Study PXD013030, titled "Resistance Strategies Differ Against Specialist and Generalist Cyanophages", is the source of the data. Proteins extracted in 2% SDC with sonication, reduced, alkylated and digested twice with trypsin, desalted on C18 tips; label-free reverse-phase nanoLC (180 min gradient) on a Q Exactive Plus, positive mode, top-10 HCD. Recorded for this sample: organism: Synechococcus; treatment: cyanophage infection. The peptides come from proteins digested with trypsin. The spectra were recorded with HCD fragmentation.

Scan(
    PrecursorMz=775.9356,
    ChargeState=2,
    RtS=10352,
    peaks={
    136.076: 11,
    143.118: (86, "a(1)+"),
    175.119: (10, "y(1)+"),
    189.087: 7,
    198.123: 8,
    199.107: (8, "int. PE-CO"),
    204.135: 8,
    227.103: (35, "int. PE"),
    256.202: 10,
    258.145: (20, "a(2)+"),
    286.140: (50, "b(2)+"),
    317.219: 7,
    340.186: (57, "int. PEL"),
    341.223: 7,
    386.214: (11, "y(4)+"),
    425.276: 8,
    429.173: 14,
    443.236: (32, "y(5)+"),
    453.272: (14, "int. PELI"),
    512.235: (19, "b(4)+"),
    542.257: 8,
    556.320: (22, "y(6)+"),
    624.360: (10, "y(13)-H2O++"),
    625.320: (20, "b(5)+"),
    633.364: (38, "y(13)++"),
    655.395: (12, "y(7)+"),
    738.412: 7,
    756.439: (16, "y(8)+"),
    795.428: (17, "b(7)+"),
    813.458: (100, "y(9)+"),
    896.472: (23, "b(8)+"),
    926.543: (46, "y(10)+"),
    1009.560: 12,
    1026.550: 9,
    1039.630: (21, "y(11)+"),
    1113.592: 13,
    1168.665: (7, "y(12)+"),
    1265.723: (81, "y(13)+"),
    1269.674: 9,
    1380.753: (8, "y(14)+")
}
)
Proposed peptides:
1. (+57.02)-IDPELIGTVIGPGGR (prob. 85%)
Modified residues: carbamidomethylation on the N-terminus
Formula: C68H115N19O22
Calculated mass: 1549.8464 Da
Error: +6.6 ppm
Backbone bonds with an ion: 12 of 14
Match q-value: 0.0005